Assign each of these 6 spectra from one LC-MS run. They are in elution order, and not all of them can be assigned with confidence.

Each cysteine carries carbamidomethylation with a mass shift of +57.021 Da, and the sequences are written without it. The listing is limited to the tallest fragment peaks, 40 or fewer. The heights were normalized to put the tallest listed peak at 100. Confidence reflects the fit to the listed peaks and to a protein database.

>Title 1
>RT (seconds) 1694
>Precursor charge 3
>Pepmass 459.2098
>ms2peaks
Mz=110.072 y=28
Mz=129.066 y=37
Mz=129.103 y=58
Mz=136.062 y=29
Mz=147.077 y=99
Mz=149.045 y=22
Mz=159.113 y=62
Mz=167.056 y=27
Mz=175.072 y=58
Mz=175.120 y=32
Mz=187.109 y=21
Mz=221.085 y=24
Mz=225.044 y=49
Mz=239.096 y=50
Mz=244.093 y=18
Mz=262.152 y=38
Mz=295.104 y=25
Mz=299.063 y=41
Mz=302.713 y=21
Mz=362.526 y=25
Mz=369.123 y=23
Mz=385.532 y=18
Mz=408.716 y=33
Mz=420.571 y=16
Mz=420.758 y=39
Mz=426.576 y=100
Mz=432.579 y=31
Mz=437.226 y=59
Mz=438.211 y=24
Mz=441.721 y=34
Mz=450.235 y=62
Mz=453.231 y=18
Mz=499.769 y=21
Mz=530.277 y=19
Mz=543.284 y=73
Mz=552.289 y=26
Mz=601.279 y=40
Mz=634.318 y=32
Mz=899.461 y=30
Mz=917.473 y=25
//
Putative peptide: SSSVTS[Phospho]IDKESR (confidence 95%)
Mods: phosphorylation on S6; Cleavages seen: 4 of 11; Protein match: Syntaxin-binding protein 5 (STXBP5, Q5T5C0); Order taken from the database: S3-I7, D8-E10
Peak identities: 147.08 a2; 175.07 b2; 175.12 y1; 244.09 b3-H2O; 262.15 y2; 408.72 y7-H3PO4++; 552.29 y10-H3PO4++; 601.28 y10++; 634.32 y5; 917.47 y8-H3PO4

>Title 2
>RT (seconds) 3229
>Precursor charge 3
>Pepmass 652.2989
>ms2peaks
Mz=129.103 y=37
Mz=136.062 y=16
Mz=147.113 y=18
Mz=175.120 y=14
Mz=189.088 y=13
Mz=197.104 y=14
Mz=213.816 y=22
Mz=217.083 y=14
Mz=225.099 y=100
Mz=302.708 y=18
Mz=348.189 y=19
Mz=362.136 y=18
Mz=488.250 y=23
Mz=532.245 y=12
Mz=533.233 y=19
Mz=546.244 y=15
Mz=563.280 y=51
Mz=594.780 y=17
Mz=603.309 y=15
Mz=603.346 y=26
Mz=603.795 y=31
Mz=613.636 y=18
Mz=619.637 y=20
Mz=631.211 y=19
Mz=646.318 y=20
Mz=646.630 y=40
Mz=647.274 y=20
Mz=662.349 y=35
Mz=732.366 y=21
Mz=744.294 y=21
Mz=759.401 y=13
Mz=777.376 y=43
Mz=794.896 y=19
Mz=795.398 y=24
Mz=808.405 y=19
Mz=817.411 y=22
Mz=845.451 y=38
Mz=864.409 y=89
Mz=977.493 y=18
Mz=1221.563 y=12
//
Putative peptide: SHTS[Phospho]LKDELSDVSQGGSK (confidence 60%) / SHT[Phospho]SLKDELSDVSQGGSK (confidence 30%) / S[Phospho]HTSLKDELSDVSQGGSK (confidence 5%)
Peak identities under the best match: 129.10 y1-H2O; 147.11 y1; 197.10 a2; 225.10 b2; 348.19 y4; 546.24 b9++; 563.28 y6; 619.64 parent-H3PO4+++; 646.63 parent-NH3+++; 647.27 b11++; 662.35 y7; 777.38 y8; 864.41 y9; 977.49 y10; 1221.56 y12

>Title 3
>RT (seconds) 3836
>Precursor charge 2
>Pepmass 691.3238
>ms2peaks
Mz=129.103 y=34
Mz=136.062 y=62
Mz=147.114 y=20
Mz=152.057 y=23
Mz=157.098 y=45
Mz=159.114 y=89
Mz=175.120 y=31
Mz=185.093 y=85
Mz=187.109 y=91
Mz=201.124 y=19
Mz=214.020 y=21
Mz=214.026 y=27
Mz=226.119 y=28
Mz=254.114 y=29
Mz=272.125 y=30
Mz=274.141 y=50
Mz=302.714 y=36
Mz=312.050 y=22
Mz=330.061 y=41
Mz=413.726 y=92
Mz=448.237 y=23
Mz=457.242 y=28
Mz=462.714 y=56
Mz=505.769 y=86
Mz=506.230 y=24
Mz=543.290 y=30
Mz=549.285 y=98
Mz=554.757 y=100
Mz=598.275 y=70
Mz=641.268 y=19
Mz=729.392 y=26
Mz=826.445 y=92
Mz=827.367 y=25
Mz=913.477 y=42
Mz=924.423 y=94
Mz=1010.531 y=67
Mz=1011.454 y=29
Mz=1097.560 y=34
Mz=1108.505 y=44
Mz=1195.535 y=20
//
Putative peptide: SVSPSPSVLS[Phospho]EGR (confidence 98%)
Mods: phosphorylation on S10; Cleavages seen: 7 of 12; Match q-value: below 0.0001; Protein match: Calcium-dependent secretion activator 2 (CADPS2, Q86UW7); Order taken from the database: S1-V2, S7-V8, L9-G12
Peak identities: 157.10 int(SP-CO); 159.11 a2; 175.12 y1; 185.09 int(SP); 187.11 b2; 254.11 int(SPS-H2O); 272.13 int(SPS); 274.14 b3; 413.73 y8-H3PO4++; 457.24 y9-H3PO4++; 462.71 y8++; 505.77 y10-H3PO4++; 506.23 y9++; 543.29 y5-H3PO4; 549.29 y11-H3PO4++; 554.76 y10++; 598.28 y11++; 641.27 y5; 729.39 y7-H3PO4; 826.45 y8-H3PO4; 827.37 y7; 913.48 y9-H3PO4; 924.42 y8; 1010.53 y10-H3PO4; 1011.45 y9; 1097.56 y11-H3PO4; 1108.51 y10; 1195.54 y11

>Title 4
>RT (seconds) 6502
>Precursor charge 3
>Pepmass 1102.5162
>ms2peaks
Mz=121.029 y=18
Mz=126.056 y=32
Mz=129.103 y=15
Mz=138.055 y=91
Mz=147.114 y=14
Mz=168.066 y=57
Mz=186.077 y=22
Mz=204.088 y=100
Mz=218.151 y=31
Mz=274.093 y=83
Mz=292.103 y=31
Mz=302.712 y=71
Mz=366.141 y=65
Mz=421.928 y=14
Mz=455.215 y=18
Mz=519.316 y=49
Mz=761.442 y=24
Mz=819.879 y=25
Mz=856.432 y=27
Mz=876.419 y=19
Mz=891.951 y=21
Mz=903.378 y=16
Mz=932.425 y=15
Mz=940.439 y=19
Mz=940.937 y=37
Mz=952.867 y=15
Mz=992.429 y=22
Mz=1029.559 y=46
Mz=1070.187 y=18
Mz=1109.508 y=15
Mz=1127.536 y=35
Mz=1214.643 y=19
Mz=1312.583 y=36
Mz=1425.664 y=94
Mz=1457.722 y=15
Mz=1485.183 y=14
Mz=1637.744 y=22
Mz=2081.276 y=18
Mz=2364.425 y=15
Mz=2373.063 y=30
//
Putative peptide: TGAGGDGLARPEDDLPDLENGQGS[Phospho]AAEISTIAK (confidence 90%)
Mods: phosphorylation on S24; Cleavages seen: 10 of 32; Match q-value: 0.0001; Protein match: Protein phosphatase 1 regulatory subunit 29 (ELFN2, Q5R3F8); Order taken from the database: T1-R10, P11-D14, P16-D17, L18-E19, N20-Q22, G23-A26, E27-I28, S29-I31
Peak identities: 129.10 y1-H2O; 147.11 y1; 218.15 y2; 455.22 int(PDLE); 519.32 y5; 761.44 y7; 856.43 b10; 891.95 y18-H3PO4++; 932.43 y18-NH3++; 940.44 b19++; 940.94 y18++; 1029.56 y11-H3PO4; 1127.54 y11; 1214.64 y13-H3PO4; 1312.58 b14; 1425.66 b15; 1457.72 y15-H3PO4; 1637.74 b17

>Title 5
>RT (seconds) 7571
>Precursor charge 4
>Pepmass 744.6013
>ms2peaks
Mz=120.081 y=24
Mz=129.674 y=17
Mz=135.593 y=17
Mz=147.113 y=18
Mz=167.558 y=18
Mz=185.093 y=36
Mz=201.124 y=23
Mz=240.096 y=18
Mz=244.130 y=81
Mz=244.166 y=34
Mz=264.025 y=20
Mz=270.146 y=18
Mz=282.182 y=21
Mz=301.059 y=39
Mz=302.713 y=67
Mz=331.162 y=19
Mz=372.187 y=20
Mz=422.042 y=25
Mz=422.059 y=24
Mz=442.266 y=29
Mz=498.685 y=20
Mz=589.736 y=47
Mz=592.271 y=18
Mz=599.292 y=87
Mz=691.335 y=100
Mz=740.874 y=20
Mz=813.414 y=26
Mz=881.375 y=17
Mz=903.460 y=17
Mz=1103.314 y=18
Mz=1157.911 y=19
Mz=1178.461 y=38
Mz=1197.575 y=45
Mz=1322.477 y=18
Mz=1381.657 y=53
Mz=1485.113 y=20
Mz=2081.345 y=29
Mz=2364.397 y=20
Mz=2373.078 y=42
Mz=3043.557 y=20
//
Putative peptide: SLS[Phospho]PEDAESLSVLSVPSPDTANQEPTPK (confidence 80%) / SLSPEDAES[Phospho]LSVLSVPSPDTANQEPTPK (confidence 5%)
Protein match: Microtubule-associated protein 1A (MAP1A, P78559)
Peak identities under the best match: 147.11 y1; 201.12 b2; 244.17 y2; 270.15 b3-H3PO4; 442.27 y4; 599.29 y11++; 691.34 y13++; 740.87 y14++; 813.41 y7; 1178.46 b11-H2O; 1197.58 y11; 1381.66 y13

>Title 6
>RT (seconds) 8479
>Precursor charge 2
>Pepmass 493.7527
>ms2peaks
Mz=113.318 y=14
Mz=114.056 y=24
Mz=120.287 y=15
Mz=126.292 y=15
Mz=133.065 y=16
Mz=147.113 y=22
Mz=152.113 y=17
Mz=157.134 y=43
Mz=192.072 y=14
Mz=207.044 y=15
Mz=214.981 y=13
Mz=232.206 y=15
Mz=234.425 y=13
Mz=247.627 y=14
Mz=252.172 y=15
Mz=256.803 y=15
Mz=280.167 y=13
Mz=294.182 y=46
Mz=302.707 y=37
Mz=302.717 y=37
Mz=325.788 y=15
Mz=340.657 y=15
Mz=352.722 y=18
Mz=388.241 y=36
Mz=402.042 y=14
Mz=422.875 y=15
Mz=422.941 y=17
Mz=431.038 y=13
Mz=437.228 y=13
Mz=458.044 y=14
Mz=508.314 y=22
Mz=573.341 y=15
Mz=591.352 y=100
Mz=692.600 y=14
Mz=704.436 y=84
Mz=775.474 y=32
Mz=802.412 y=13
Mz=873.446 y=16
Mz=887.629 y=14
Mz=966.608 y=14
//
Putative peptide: [Acetyl]-AALT[Phospho]TLFK (confidence 95%) / [Acetyl]-AALTT[Phospho]LFK (confidence 5%)
Mods: acetylation on the N-terminus and phosphorylation on T4; Cleavages seen: 5 of 7; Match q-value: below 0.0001; Protein match: Cytosolic non-specific dipeptidase (CNDP2, Q96KP4); Order taken from the database: L3-T4, T5-L6
Peak identities under the best match: 114.06 b1; 147.11 y1; 280.17 b3-H2O; 294.18 y2; 352.72 y6-H3PO4++; 388.24 y7-H3PO4++; 437.23 y7++; 508.31 y4; 591.35 y5-H3PO4; 704.44 y6-H3PO4; 775.47 y7-H3PO4; 802.41 y6; 873.45 y7

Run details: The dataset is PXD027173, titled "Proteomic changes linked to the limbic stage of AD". The origin of the sample is Homo sapiens. Experimental condition: material: brain tissue, perirhinal cortex; clinical group: Alzheimer's disease (Braak stage III-IV); extract: Fe(III)-IMAC phosphopeptide enrichment. The protease here was trypsin. Spectra from Q Exactive HF, fragmentation method HCD.